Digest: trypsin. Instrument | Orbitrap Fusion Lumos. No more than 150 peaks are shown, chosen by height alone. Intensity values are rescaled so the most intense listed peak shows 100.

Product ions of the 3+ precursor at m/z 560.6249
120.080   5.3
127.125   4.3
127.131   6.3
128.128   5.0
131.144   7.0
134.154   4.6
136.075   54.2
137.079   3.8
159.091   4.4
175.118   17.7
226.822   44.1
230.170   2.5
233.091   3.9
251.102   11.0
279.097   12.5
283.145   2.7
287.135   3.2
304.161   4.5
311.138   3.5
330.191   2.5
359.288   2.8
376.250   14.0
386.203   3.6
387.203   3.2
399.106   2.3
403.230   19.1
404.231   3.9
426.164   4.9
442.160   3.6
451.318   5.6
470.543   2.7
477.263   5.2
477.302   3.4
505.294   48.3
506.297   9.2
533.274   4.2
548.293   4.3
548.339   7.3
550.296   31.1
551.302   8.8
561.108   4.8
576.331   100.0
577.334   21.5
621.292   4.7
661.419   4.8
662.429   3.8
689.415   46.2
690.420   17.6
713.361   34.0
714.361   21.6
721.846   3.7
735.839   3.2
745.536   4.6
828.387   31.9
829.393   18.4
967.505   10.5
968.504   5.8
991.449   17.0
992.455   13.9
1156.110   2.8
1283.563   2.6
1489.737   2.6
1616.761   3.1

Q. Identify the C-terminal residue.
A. Arginine, i.e. R.

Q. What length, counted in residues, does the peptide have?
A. Residue count: 11.

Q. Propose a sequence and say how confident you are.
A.
1) [TMTpro]-AEALYDYFVER - 0.99

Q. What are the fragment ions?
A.
120.080 → imm F
127.125 → reporter
127.131 → reporter
128.128 → reporter
131.144 → reporter
134.154 → reporter
136.075 → imm Y
137.079 → imm Y iso1
175.118 → y1+
251.102 → internal YD-CO
279.097 → internal YD
283.145 → internal YF-CO
287.135 → y2-NH3+
304.161 → y2+
311.138 → internal YF
376.250 → b1+
386.203 → y3-NH3+
403.230 → y3+
404.231 → y3+ iso1
426.164 → internal DYF
442.160 → internal YDY
477.302 → a2+
505.294 → b2+
506.297 → b2+ iso1
533.274 → y4-NH3+
548.339 → a3+
550.296 → y4+
551.302 → y4+ iso1
576.331 → b3+
577.334 → b3+ iso1
661.419 → a4+
689.415 → b4+
690.420 → b4+ iso1
713.361 → y5+
714.361 → y5+ iso1
828.387 → y6+
829.393 → y6+ iso1
967.505 → b6+
968.504 → b6+ iso1
991.449 → y7+
992.455 → y7+ iso1

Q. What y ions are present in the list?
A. y1, y2, y3, y4, y5, y6 and y7.

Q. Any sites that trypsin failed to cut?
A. The peptide contains none.

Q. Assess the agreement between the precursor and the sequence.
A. The error is +0.1 ppm relative to the theoretical m/z of 560.6249.